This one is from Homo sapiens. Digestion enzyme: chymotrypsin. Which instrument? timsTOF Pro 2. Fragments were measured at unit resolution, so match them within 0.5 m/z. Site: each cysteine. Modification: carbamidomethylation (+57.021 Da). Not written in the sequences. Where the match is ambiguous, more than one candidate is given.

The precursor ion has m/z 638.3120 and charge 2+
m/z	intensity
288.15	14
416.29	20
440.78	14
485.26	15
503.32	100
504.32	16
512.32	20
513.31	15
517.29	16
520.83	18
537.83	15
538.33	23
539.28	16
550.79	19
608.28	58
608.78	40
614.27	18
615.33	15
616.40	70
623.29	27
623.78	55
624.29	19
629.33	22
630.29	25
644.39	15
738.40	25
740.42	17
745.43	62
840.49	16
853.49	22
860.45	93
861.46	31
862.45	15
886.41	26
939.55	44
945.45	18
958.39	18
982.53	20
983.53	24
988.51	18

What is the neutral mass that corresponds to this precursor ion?
1274.609 Da, i.e. (m/z − 1.00728) × 2.

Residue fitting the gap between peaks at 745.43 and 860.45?
gap=115.02; residue=aspartate (D); residue mass=115.03

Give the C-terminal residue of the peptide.
That is leucine or isoleucine (L/I).

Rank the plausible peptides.
SAEQDELSQRL
Match confidence: 99%
Also possible: -

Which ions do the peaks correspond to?
* 288.15 = b3 or y2
* 416.29 = y3 or b4
* 485.26 = y4-H2O
* 503.32 = y4
* 504.32 = y4 M+1
* 616.40 = y5
* 629.33 = precursor-H2O++
* 745.43 = y6
* 860.45 = y7
* 861.46 = y7 M+1
* 988.51 = y8

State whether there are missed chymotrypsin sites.
1, located after L7.